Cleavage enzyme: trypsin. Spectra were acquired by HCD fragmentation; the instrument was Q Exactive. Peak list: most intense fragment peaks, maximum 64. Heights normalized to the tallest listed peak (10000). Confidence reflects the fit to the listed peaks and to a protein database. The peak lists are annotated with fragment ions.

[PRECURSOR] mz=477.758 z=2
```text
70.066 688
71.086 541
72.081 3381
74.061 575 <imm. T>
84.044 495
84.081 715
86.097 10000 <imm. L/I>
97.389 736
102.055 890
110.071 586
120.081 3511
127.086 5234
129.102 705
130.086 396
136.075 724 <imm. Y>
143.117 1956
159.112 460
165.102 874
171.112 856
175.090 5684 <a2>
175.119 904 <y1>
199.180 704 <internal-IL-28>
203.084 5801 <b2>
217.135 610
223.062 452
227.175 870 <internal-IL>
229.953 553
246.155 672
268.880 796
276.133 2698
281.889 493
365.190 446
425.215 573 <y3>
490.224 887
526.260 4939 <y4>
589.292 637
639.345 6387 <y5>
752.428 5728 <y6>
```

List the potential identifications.
AMILTSYR 99%

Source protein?
mRNA cleavage and polyadenylation factor CLP1 (CLP1, Q08685), residues 435 to 442.

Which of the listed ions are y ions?
y1, y3, y4, y5 and y6.

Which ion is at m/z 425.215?
For m/z 425.215, the assignment is y3: the last 3 residues (SYR), charge 1+.